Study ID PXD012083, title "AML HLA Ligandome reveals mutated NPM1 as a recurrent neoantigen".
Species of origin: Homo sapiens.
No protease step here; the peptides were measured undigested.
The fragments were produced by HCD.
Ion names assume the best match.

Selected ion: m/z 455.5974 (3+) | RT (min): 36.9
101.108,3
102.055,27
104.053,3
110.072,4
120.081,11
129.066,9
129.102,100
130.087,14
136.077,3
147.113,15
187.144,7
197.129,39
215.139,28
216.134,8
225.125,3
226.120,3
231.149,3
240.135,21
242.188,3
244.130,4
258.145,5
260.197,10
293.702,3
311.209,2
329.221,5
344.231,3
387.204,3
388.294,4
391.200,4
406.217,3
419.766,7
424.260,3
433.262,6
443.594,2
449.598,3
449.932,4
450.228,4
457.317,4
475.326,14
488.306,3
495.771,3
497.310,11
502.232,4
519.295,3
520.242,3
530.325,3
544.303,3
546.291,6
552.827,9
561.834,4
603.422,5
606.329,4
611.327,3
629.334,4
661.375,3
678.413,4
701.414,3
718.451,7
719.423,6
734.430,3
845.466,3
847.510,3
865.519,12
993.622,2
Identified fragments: 101.108 imm K | 102.055 a1 | 120.081 imm F | 129.102 y1-18 | 130.087 y1-17 | 147.113 y1 | 215.139 a2 | 216.134 internal-KS | 225.125 b2-18 | 240.135 internal-EK-18 | 242.188 y2-18 | 244.130 internal-DK | 258.145 internal-EK | 260.197 y2 | 293.702 y5-17^2 | 311.209 internal-SKL-18 | 329.221 internal-SKL | 344.231 internal-KSK | 388.294 y3 | 391.200 internal-KFD | 424.260 y7-18^2 | 433.262 y7^2 | 449.598 precursor-18^3 | 449.932 precursor-18^3+i | 457.317 y4-18 | 475.326 y4 | 488.306 y8-18^2 | 497.310 y8^2 | 519.295 internal-KFDK | 520.242 internal-EKFD | 544.303 b9-18^2 | 552.827 y9-18^2 | 561.834 y9^2 | 603.422 y5 | 629.334 b5-18 | 701.414 y6-17 | 718.451 y6 | 847.510 y7-18 | 865.519 y7 | 993.622 y8
Best candidate: EIEKFDKSKLK
Estimated confidence: 99%
PTMs: none | Formula: C62H105N15O19 | Bond coverage: 9 of 10 | Observed mass: 1363.770 Da